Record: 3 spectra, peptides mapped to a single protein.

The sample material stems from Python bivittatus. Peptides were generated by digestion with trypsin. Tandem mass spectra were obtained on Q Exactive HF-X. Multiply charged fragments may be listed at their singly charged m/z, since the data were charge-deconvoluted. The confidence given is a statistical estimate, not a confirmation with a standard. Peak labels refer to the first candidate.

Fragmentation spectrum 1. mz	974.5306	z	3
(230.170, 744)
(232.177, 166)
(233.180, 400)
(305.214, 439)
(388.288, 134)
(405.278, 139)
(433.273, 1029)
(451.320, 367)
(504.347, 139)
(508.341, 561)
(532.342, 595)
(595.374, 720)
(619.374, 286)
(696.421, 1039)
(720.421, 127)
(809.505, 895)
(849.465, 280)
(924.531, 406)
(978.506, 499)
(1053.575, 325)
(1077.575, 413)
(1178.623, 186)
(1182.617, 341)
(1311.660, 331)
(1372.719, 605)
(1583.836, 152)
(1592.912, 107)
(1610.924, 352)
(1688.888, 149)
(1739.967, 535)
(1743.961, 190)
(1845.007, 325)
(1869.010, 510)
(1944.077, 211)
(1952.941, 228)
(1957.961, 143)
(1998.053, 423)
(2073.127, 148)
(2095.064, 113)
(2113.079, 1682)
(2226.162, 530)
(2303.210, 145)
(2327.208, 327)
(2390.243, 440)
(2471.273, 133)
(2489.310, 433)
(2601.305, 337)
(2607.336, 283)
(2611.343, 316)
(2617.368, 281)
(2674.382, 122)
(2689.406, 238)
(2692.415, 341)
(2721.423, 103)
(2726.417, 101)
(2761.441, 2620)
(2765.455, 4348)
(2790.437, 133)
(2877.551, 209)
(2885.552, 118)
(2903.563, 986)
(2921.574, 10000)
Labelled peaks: [(451.320, "y1 +K(tmtpro)"), (508.341, "y2 +G"), (595.374, "y3 +S"), (696.421, "y4 +T"), (809.505, "y5 +I"), (924.531, "y6 +D"), (1053.575, "y7 +E"), (1182.617, "y8 +E"), (1311.660, "y9 +E"), (1743.961, "y10 +K(tmtpro)"), (1845.007, "y11 +T"), (1944.077, "y12 +V"), (2073.127, "y13 +E"), (2303.210, "y15 +TE"), (2390.243, "y16 +S"), (2489.310, "y17 +V"), (433.273, "b1 +(tmtpro)-Q"), (532.342, "b2 +V"), (619.374, "b3 +S"), (720.421, "b4 +T"), (849.465, "b5 +E"), (978.506, "b6 +E"), (1077.575, "b7 +V"), (1178.623, "b8 +T"), (1610.924, "b9 +K(tmtpro)"), (1739.967, "b10 +E"), (1869.010, "b11 +E"), (1998.053, "b12 +E"), (2113.079, "b13 +D"), (2226.162, "b14 +I"), (2327.208, "b15 +T"), (2471.273, "b17 +SG"), (1592.912, "b9-18"), (2095.064, "b13-18"), (405.278, "a1"), (504.347, "a2"), (2921.574, "p"), (305.214, "intact tag")]
Call: (tmtpro)-QVSTEEVTK(tmtpro)EEEDITSGK(tmtpro) (confidence 0.99)

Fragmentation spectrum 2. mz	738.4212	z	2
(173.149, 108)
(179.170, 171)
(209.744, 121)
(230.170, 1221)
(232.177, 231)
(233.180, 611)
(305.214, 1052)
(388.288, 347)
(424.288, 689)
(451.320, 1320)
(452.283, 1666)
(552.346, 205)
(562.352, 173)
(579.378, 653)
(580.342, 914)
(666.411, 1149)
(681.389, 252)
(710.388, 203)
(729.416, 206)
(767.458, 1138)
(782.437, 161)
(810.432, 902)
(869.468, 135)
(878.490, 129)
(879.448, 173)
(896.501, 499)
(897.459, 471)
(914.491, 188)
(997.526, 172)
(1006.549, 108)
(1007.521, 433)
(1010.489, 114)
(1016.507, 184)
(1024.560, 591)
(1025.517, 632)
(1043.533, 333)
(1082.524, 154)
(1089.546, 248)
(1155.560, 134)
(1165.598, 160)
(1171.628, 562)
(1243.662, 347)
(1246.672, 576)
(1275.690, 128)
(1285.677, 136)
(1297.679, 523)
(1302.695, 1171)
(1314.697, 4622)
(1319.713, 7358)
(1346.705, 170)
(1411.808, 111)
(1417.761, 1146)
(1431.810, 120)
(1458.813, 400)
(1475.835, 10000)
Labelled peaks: [(451.320, "y1 +K(tmtpro)"), (579.378, "y2 +Q"), (666.411, "y3 +S"), (767.458, "y4 +T"), (896.501, "y5 +E"), (1024.560, "y6 +Q"), (452.283, "b1 +(tmtpro)-F"), (580.342, "b2 +Q"), (810.432, "b4 +ET"), (897.459, "b5 +S"), (1025.517, "b6 +Q"), (878.490, "y5-18"), (1006.549, "y6-18"), (879.448, "b5-18"), (1007.521, "b6-18"), (424.288, "a1"), (552.346, "a2"), (681.389, "a3"), (782.437, "a4"), (869.468, "a5"), (997.526, "a6"), (729.416, "p-18^2"), (1475.835, "p"), (305.214, "intact tag")]
Call: (tmtpro)-FQETSQK(tmtpro) (confidence 0.99)

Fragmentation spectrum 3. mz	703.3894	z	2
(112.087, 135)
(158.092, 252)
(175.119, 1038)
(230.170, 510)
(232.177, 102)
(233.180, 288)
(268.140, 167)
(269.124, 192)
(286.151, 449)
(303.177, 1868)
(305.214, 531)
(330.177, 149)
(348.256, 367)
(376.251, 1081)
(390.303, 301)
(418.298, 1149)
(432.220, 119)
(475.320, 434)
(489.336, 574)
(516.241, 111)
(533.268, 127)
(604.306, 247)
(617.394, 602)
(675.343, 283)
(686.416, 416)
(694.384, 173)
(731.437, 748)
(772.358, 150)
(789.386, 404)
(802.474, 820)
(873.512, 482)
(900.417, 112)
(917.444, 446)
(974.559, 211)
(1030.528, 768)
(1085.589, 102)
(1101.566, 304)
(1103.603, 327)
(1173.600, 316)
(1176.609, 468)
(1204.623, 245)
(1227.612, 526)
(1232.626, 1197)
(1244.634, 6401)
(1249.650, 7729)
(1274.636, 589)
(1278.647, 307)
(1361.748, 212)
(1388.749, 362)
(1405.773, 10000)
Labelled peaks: [(175.119, "y1 +R"), (303.177, "y2 +Q"), (432.220, "y3 +E"), (533.268, "y4 +T"), (604.306, "y5 +A"), (675.343, "y6 +A"), (789.386, "y7 +N"), (917.444, "y8 +Q"), (1030.528, "y9 +L"), (376.251, "b1 +(tmtpro)-A"), (489.336, "b2 +L"), (617.394, "b3 +Q"), (731.437, "b4 +N"), (802.474, "b5 +A"), (873.512, "b6 +A"), (974.559, "b7 +T"), (1103.603, "b8 +E"), (158.092, "y1-17"), (286.151, "y2-17"), (516.241, "y4-17"), (772.358, "y7-17"), (900.417, "y8-17"), (1085.589, "b8-18"), (348.256, "a1"), (694.384, "p-18^2"), (1405.773, "p"), (112.087, "imm(R-17)"), (305.214, "intact tag")]
Call: (tmtpro)-ALQNAATEQR (confidence 0.99)

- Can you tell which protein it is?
  Xin actin-binding repeat-containing protein 1-like (LOC103065898, A0A9F5MTW9).